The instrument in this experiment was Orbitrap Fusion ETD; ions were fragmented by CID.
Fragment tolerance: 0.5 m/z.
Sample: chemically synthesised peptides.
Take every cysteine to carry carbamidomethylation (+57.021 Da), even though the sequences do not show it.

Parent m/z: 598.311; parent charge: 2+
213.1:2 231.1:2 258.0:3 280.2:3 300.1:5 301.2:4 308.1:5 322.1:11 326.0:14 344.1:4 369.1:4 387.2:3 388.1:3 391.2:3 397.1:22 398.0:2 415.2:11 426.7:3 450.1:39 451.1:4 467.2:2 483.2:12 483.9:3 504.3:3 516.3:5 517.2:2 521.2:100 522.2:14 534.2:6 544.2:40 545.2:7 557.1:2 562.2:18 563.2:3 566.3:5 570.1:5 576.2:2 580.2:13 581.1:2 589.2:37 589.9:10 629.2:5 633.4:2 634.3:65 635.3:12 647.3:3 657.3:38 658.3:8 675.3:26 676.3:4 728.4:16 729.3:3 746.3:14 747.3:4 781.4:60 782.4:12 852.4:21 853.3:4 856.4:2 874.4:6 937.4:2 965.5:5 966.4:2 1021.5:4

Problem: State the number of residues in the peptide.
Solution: Number of residues: 10.

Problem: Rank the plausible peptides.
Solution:
1) ETLAFIAQM(ox)R 99%

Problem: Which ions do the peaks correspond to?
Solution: 322.1 = y2 | 450.1 = y3 | 521.2 = y4 | 634.3 = y5 | 781.4 = y6 | 391.2 = y6²⁺ | 852.4 = y7 | 426.7 = y7²⁺ | 965.5 = y8 | 483.2 = y8²⁺ | 231.1 = b2 | 344.1 = b3 | 415.2 = b4 | 562.2 = b5 | 675.3 = b6 | 746.3 = b7 | 874.4 = b8 | 1021.5 = b9 | 213.1 = b2-H2O | 326.0 = b3-H2O | 397.1 = b4-H2O | 544.2 = b5-H2O | 657.3 = b6-H2O | 728.4 = b7-H2O | 856.4 = b8-H2O | 387.2 = a4 | 647.3 = a6 | 589.2 = parent-H2O²⁺ | 398.0 = b4-H2O M+1 | 451.1 = y3 M+1 | 522.2 = y4 M+1 | 545.2 = b5-H2O M+1 | 563.2 = b5 M+1 | 635.3 = y5 M+1 | 658.3 = b6-H2O M+1 | 676.3 = b6 M+1 | 729.3 = b7-H2O M+1 | 747.3 = b7 M+1 | 782.4 = y6 M+1 | 853.3 = y7 M+1 | 966.4 = y8 M+1

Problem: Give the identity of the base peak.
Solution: The ion observed at m/z 521.2 is y4. It represents the last 4 residues (AQMR), charge 1+.

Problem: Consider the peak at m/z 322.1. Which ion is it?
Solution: What appears at m/z 322.1 is y2, namely the last 2 residues (MR), charge 1+.

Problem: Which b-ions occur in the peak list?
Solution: b2, b3, b4, b5, b6, b7, b8 and b9.